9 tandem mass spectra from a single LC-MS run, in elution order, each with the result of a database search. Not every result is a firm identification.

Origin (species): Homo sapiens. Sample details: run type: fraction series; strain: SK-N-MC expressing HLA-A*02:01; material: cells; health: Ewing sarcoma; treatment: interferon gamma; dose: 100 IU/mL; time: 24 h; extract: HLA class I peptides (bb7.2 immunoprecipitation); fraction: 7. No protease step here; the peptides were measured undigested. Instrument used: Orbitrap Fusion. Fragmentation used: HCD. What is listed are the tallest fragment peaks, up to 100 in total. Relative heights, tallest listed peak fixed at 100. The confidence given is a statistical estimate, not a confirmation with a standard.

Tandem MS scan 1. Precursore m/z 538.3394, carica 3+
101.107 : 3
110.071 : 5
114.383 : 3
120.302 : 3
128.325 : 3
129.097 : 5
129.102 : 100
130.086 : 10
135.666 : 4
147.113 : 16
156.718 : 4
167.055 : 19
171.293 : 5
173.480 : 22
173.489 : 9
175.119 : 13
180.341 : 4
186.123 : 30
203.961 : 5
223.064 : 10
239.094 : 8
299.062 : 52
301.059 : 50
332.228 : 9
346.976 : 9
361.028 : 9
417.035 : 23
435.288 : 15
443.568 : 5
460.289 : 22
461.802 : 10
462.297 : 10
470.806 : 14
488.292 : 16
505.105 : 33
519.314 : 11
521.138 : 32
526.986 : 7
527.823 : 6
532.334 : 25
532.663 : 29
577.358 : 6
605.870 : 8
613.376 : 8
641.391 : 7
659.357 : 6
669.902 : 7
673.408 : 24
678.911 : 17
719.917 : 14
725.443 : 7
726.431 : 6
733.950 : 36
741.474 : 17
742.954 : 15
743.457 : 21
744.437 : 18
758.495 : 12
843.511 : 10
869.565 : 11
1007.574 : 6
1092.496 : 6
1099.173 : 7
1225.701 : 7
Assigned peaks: y1 (147.113); y3 (332.228); y5 (460.289); y8 (744.437); y14²⁺ (678.911); y15²⁺ (742.954); b2²⁺ (129.102); b7 (741.474); b8 (869.565); b8²⁺ (435.288); b9²⁺ (470.806); b10²⁺ (527.823); b11²⁺ (577.358); b12²⁺ (605.870); b13²⁺ (641.391); b14²⁺ (669.902); b15²⁺ (733.950); y1-NH3 (130.086); b9-H2O²⁺ (461.802); b9-NH3²⁺ (462.297); b10-NH3²⁺ (519.314); b15-NH3²⁺ (725.443); a1 (101.107); prec-H2O³⁺ (532.334); prec-NH3³⁺ (532.663); internal GK (186.123); y15²⁺ iso1 (743.457)
Possible identities:
- KKVRGTAKANVGAGKK 0.99
Matched intensity: 51%
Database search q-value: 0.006
Source protein: Small ribosomal subunit protein eS24 (RPS24, P62847)

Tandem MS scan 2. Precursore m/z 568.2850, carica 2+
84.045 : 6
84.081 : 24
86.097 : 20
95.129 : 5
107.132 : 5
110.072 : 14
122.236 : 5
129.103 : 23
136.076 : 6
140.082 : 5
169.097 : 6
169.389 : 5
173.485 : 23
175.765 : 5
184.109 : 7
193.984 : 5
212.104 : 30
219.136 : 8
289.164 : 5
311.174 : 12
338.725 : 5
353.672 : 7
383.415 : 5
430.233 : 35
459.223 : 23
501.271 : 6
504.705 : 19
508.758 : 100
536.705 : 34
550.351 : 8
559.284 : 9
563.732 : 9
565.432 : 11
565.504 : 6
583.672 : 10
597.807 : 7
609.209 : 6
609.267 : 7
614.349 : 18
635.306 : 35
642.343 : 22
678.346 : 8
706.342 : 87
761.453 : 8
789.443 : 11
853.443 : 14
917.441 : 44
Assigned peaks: none
Possible identities: not identified

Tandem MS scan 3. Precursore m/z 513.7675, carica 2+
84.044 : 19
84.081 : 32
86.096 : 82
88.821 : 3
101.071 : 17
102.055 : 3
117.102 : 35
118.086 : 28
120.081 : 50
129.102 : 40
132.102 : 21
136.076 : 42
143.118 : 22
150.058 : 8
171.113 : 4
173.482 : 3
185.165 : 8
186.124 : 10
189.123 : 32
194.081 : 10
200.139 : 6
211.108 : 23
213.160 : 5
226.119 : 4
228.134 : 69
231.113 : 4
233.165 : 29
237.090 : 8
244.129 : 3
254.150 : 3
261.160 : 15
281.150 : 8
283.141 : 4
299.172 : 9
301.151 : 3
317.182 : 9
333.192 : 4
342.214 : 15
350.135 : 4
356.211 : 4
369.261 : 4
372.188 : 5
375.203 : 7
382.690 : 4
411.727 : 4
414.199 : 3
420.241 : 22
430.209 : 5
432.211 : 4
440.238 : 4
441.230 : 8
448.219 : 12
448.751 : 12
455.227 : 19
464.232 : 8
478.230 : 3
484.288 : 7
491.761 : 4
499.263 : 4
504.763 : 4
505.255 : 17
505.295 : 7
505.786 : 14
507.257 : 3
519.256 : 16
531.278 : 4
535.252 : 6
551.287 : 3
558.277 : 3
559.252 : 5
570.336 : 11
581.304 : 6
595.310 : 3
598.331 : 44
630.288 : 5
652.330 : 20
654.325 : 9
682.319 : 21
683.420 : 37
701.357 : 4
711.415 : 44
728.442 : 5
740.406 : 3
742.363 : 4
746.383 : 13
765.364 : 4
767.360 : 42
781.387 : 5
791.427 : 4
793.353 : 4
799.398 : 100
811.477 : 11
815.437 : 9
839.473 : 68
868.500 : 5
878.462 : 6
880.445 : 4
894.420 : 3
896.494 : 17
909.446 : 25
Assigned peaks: y1 (118.086); y2 (281.150); y5 (595.310); y6 (652.330); y7 (799.398); y8²⁺ (464.232); b2 (228.134); b3 (375.203); b7 (746.383); b8 (909.446); b8²⁺ (455.227); y7-H2O (781.387); b2-NH3 (211.108); a2 (200.139); prec-H2O²⁺ (504.763); prec-NH3²⁺ (505.255); internal GKD (301.151); internal FGK (333.192); internal DAY (350.135); internal GKDA (372.188); internal FGKD (448.219); internal KDAY (478.230); immonium Q-NH3 (84.044); immonium K-NH3 (84.081); immonium Q (101.071); immonium F (120.081); immonium Y (136.076)
Possible identities:
- VQFGKDAYV 0.95
Matched intensity: 37%
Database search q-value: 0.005
Source protein: MICOS complex subunit MIC27 (APOOL, Q6UXV4)
Another precursor seems to contribute: VLRDNIQGI/2 at m/z 514.30, with y1 (132.102); y2 (189.123); b2 (213.160); y3 (317.182); b3 (369.261); b4 (484.288); b5 (598.331); b6 (711.415); y7 (815.437); b7 (839.473); b8 (896.494)

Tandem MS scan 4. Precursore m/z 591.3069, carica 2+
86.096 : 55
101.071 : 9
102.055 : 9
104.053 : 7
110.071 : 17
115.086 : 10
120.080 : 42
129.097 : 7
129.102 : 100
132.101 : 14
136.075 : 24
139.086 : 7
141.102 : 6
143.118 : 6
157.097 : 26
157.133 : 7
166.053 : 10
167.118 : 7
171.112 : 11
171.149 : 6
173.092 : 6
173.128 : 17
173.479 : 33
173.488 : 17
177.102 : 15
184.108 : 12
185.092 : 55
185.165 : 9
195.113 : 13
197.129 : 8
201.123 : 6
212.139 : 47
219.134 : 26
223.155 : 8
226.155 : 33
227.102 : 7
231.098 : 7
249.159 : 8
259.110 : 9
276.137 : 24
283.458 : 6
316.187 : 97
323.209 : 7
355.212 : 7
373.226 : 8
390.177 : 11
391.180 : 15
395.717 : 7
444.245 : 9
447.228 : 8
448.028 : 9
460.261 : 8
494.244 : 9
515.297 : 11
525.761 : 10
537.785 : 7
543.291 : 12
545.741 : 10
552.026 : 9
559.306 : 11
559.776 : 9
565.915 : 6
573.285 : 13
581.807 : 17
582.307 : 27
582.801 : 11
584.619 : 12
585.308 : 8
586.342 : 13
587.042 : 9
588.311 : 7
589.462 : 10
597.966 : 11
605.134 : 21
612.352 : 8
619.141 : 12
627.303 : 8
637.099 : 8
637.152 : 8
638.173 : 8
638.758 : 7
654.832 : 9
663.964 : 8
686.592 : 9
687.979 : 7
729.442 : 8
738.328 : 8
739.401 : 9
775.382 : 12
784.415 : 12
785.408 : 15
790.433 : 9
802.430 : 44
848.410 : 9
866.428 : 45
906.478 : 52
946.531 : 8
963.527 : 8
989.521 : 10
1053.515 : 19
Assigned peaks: y1 (132.101); y2 (219.134); y3 (316.187); y4 (447.228); y8 (906.478); y9 (1053.515); b2 (276.137); b7 (866.428); b9²⁺ (525.761); y2-H2O (201.123); y9-CH4SO (989.521); b2-CH4SO (212.139); b2-NH3 (259.110); b7-CH4SO (802.430); b7-H2O (848.410); prec-CH4SO²⁺ (559.306); prec-H2O²⁺ (582.307); internal PKF (373.226); internal KFSM (494.244); immonium L/I (86.096); immonium M (104.053); immonium F (120.080)
Possible identities:
- KM(ox)PKFSMPSL 0.95
Matched intensity: 37%
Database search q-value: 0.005
Source protein: Neuroblast differentiation-associated protein AHNAK (AHNAK, Q09666)

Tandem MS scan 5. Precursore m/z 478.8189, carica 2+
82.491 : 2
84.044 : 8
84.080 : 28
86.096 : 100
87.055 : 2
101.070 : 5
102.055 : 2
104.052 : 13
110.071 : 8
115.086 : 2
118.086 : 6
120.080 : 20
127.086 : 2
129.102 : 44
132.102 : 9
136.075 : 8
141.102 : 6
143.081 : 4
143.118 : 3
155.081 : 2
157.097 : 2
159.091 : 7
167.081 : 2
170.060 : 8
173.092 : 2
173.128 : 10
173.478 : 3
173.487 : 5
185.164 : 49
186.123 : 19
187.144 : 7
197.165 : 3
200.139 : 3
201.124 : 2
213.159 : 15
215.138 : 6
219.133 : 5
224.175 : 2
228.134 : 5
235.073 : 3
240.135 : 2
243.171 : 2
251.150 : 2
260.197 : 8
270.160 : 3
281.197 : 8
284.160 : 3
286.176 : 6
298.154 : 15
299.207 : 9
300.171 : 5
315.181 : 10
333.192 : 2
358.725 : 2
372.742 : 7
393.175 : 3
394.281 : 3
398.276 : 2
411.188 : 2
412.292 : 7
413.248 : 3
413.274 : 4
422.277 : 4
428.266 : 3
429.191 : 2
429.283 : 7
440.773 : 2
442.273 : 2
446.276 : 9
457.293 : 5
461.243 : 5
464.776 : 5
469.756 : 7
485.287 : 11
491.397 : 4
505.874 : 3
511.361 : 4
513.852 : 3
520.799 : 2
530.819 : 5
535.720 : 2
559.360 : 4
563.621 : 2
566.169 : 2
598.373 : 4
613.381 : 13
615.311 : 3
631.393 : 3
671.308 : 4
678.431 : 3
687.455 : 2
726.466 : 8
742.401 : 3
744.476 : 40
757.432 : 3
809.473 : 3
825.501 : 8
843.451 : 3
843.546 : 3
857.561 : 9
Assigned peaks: y1 (132.102); y2 (260.197); y3 (446.276); y4 (559.360); y5 (687.455); y6 (744.476); y6²⁺ (372.742); y7 (857.561); y7²⁺ (429.283); b2 (213.159); b4 (398.276); b5 (511.361); b7²⁺ (413.274); y2-NH3 (243.171); y3-H2O (428.266); a2 (185.164); internal LGK (299.207); internal LGKI (412.292); internal GKIW (485.287); immonium K-NH3 (84.080); immonium L/I (86.096); immonium W (159.091)
Possible identities:
- VLGKIWKL 0.98
Matched intensity: 45%
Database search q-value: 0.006

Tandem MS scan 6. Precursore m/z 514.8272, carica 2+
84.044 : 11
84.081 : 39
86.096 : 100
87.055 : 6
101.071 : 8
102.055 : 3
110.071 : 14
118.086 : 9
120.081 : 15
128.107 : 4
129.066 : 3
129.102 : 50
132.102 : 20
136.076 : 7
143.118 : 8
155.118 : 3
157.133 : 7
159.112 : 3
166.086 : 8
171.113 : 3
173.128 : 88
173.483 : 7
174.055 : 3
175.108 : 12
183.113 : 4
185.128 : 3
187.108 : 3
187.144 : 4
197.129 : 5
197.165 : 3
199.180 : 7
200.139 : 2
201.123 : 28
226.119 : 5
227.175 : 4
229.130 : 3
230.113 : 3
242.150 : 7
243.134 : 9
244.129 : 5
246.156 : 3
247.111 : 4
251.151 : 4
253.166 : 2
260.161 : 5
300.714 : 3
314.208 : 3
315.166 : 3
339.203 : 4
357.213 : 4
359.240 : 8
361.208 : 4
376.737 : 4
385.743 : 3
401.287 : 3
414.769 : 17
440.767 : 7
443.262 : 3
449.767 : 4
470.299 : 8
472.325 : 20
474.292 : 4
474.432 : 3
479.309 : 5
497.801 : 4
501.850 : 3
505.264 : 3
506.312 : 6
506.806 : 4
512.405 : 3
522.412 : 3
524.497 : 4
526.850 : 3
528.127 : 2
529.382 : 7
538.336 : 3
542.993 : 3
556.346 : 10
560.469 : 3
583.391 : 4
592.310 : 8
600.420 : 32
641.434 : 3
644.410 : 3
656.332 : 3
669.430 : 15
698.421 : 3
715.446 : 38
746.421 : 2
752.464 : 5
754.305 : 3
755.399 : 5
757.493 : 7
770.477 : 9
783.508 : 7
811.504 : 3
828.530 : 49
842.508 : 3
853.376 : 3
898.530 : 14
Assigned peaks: y2 (246.156); y3 (359.240); y4 (472.325); y5 (600.420); y5²⁺ (300.714); y6 (715.446); y7 (828.530); y7²⁺ (414.769); b2 (201.123); b3 (314.208); b8²⁺ (470.299); y2-NH3 (229.130); y5-NH3 (583.391); y6-NH3 (698.421); y7-NH3 (811.504); b2-H2O (183.113); a2 (173.128); prec-NH3²⁺ (506.312); internal IL-CO (199.180); internal IL (227.175); internal DK (244.129); internal LDK (357.213); immonium K-NH3 (84.081); immonium L/I (86.096)
Possible identities:
- SILDKLIRA 0.98
Matched intensity: 52%
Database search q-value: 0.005
Source protein: Ephrin type-A receptor 2 (EPHA2, P29317)

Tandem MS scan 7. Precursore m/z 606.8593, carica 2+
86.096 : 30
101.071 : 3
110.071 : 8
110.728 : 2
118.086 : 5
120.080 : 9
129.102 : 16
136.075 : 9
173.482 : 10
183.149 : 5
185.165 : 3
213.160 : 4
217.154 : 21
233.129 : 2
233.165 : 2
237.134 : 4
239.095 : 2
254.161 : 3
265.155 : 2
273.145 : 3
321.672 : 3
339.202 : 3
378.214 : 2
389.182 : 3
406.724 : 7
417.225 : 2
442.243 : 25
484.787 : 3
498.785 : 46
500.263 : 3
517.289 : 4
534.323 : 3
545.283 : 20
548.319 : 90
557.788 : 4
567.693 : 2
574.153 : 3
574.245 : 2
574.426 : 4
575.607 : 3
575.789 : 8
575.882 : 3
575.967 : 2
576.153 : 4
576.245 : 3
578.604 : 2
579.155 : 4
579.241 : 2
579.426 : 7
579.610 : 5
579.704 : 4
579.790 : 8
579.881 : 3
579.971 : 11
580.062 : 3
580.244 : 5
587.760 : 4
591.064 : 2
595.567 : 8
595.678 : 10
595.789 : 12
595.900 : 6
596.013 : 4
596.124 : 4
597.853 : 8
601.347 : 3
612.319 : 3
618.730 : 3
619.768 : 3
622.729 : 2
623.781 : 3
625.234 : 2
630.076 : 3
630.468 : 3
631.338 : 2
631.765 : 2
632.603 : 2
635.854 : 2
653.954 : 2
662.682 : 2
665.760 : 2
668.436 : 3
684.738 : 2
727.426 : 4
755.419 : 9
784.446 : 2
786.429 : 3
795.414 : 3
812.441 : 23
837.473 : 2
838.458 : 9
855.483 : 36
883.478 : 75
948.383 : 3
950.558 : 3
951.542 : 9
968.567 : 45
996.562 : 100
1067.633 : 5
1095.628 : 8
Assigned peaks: y1 (118.086); y2 (217.154); y7 (668.436); b2 (254.161); b3 (417.225); b4 (545.283); b5²⁺ (321.672); b6 (755.419); b6²⁺ (378.214); b7 (812.441); b7²⁺ (406.724); b8 (883.478); b8²⁺ (442.243); b9 (996.562); b9²⁺ (498.785); b10 (1095.628); b10²⁺ (548.319); b2-NH3 (237.134); b7-NH3 (795.414); a4 (517.289); a6 (727.426); a7 (784.446); a8 (855.483); a9 (968.567); a10 (1067.633); prec-H2O²⁺ (597.853); internal LV-CO (185.165); internal LV (213.160); internal QPL (339.202); internal PYQ (389.182); immonium L/I (86.096); immonium Q (101.071); immonium Y (136.075)
Possible identities:
- RPYQPLGALVV 0.95
Matched intensity: 68%
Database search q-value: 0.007
Source protein: Cytosolic Fe-S cluster assembly factor NUBP2 (NUBP2, Q9Y5Y2)

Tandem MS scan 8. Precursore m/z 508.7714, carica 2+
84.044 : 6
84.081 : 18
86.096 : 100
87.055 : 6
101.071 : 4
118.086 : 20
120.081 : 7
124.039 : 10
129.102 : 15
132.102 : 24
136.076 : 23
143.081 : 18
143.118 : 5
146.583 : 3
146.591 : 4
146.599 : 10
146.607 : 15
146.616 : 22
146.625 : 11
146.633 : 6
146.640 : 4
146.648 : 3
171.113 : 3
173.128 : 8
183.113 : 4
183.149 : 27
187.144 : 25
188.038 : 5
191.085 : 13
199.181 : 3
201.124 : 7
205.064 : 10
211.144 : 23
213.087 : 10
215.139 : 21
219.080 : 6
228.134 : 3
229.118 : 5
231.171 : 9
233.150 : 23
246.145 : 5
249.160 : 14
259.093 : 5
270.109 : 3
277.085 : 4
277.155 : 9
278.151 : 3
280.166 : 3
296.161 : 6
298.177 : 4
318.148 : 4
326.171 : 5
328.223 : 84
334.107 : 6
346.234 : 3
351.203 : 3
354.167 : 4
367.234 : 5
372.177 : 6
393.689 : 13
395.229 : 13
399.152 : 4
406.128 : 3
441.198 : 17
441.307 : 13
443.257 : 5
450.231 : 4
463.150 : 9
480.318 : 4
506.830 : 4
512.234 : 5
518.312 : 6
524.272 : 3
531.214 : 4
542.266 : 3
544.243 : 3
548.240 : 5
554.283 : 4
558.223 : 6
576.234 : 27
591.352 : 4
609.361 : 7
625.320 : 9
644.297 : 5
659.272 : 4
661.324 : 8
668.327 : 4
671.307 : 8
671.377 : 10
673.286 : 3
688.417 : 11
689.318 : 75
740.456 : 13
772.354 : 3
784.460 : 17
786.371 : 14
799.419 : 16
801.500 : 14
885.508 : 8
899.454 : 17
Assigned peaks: y1 (118.086); y2 (231.171); y3 (328.223); y4 (441.307); b2 (205.064); b3 (334.107); b4 (463.150); b5 (576.234); b6 (689.318); b7 (786.371); b8 (899.454); b3-CH4SO (270.109); b4-CH4SO (399.152); b5-CH4SO (512.234); b5-H2O (558.223); b6-CH4SO (625.320); b6-H2O (671.307); a5 (548.240); a6 (661.324); internal EEL-H2O (354.167); internal EEL (372.177); internal M(ox)EE (406.128); immonium E-H2O (84.044); immonium L/I (86.096)
Possible identities:
- GM(ox)EELIPLV 0.98
Matched intensity: 40%
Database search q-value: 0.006
Source protein: Dynamin-2 (DNM2, P50570)

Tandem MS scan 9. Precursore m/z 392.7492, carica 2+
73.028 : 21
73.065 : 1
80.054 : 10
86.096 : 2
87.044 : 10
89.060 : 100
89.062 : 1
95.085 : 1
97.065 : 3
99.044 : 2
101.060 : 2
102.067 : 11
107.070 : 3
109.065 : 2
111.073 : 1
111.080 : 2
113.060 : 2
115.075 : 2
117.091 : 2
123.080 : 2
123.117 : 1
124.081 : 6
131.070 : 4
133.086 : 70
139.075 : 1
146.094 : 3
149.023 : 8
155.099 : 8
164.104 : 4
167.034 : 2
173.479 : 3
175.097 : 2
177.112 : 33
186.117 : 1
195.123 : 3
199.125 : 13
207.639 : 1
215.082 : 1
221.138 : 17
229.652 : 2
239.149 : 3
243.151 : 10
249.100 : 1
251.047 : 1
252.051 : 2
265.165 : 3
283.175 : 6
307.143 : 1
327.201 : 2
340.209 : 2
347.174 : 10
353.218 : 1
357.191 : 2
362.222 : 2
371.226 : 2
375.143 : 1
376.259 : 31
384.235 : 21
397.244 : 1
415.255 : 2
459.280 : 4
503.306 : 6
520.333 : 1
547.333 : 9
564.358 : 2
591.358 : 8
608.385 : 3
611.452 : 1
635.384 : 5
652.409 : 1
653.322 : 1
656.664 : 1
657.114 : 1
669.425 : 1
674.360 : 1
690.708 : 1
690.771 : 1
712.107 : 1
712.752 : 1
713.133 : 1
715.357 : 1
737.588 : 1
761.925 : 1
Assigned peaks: none
Possible identities: no peptide assigned